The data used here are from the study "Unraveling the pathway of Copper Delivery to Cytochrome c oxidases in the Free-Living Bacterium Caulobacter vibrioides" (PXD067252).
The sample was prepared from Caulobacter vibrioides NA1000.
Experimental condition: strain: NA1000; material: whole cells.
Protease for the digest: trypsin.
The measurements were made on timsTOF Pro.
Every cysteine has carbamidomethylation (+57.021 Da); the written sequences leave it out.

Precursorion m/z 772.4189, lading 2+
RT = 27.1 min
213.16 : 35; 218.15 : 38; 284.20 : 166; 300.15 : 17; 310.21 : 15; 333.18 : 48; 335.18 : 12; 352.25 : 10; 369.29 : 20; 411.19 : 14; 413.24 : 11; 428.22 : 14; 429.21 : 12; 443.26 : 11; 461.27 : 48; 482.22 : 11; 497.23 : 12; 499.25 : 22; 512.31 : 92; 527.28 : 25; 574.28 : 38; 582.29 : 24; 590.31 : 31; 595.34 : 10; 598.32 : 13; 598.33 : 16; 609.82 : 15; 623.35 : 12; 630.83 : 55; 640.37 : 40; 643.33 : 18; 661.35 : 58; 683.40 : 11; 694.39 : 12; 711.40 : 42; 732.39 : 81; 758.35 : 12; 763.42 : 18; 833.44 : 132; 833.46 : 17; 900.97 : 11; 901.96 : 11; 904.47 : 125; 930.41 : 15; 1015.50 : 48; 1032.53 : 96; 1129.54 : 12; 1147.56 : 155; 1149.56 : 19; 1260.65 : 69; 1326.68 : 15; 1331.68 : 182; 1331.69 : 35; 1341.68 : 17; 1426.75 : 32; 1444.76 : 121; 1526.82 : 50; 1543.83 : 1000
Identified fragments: [(218.15, "y2"), (333.18, "y3"), (461.27, "y4"), (590.31, "y5"), (661.35, "y6"), (732.39, "y7"), (833.44, "y8"), (904.47, "y9"), (1032.53, "y10"), (1147.56, "y11"), (574.28, "y11^2"), (1260.65, "y12"), (630.83, "y12^2"), (1331.68, "y13"), (1444.76, "y14"), (213.16, "b2"), (284.20, "b3"), (512.31, "b5"), (640.37, "b6"), (711.40, "b7"), (1326.68, "b13"), (443.26, "y4-H2O"), (643.33, "y6-H2O"), (1015.50, "y10-NH3"), (1129.54, "y11-H2O"), (1426.75, "y14-H2O"), (763.42, "prec-H2O^2"), (1543.83, "prec"), (300.15, "ALD internal"), (413.24, "LALD internal"), (428.22, "ALDQ internal")]
Best hit: VLALDQATAAEKDAK
Estimated confidence: firm
Alternatives: none
Mods: none
Elemental formula: C66H114N18O24
Intensity explained: 86%
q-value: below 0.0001
From protein: Pilus assembly protein CpaB (cpaB, A0A0H3CC71)
Species: Caulobacter vibrioides
Measured neutral mass: 1542.823 Da
Order not shown by the fragments: A14-K15